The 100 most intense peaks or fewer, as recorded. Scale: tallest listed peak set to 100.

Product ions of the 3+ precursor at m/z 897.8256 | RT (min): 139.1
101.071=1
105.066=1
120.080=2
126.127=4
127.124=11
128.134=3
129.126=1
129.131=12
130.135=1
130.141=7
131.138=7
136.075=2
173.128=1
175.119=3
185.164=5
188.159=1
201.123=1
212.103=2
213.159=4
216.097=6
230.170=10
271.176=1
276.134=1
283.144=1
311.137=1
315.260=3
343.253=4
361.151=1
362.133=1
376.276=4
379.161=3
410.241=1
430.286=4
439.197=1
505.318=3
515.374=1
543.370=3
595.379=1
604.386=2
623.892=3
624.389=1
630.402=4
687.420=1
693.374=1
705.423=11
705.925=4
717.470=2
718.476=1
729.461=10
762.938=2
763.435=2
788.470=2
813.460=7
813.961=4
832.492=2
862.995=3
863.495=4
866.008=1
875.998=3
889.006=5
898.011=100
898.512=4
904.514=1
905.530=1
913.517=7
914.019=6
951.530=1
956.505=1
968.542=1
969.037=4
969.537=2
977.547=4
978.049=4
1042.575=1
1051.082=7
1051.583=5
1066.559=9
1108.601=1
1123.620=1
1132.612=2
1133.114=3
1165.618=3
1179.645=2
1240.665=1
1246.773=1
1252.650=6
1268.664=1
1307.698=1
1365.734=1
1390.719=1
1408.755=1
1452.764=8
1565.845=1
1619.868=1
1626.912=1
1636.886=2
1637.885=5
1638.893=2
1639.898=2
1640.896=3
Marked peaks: y1 +K[TMT6plex] at 376.276, y2 +E at 505.318, y3 +V at 604.386, y4 +L at 717.470, y5 +D at 832.492, y6²⁺ +K[TMT6plex] at 595.379, y7 +G at 1246.773, y7²⁺ at 623.892, y8²⁺ +Y at 705.423, y9²⁺ +D at 762.938, y10²⁺ +T at 813.460, y11²⁺ +V at 862.995, y12²⁺ +T at 913.517, y13²⁺ +Q at 977.547, y14²⁺ +F at 1051.082, y15²⁺ +Y at 1132.612, b2 +LV at 213.159, b9 at 1066.559, y12-H2O²⁺ at 904.514, y13-H2O²⁺ at 968.542, y13-NH3²⁺ at 969.037, y14-NH3²⁺ at 1042.575, b4-H2O at 410.241, a2 at 185.164, int. TV-CO at 173.128, int. TV at 201.123, int. SQ at 216.097, int. FQ at 276.134, int. YF-CO at 283.144, int. YF at 311.137, int. SQY-H2O at 361.151, int. SQY at 379.161, int. QYF at 439.197, int. DYGK[TMT6plex] at 693.374, Imm-Q at 101.071, Imm-F at 120.080, Imm-Y at 136.075, cleaved tag at 230.170, reporter ion at 126.127, reporter ion at 127.124, reporter ion at 128.134, reporter ion at 129.126, reporter ion at 129.131, reporter ion at 130.135, reporter ion at 130.141, reporter ion at 131.138, y7²⁺ 13C at 624.389, y8²⁺ 13C at 705.925, y4 13C at 718.476, y9²⁺ 13C at 763.435, y10²⁺ 13C at 813.961, y11²⁺ 13C at 863.495, y12²⁺ 13C at 914.019, y13-NH3²⁺ 13C at 969.537, y13²⁺ 13C at 978.049, y14²⁺ 13C at 1051.583, y15²⁺ 13C at 1133.114
What it could be:
  LVSQYFQTVTDYGK[TMT6plex]DLVEK[TMT6plex] (firm, 99%)
Formula: C118[13C]8H197N25[15N]2O37
Theoretical neutral mass: 2690.4573 Da
Precursor error: -0.9 ppm
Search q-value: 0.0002
Observed mass: 2690.455 Da
Stretches of unproven order: L1-V2, S3-Q4

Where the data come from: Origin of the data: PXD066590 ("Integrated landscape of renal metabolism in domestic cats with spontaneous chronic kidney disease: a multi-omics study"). The sample originates from Felis catus. The sample: material: kidney medulla. Cleaved with trypsin. Spectra were acquired on Orbitrap Fusion Lumos.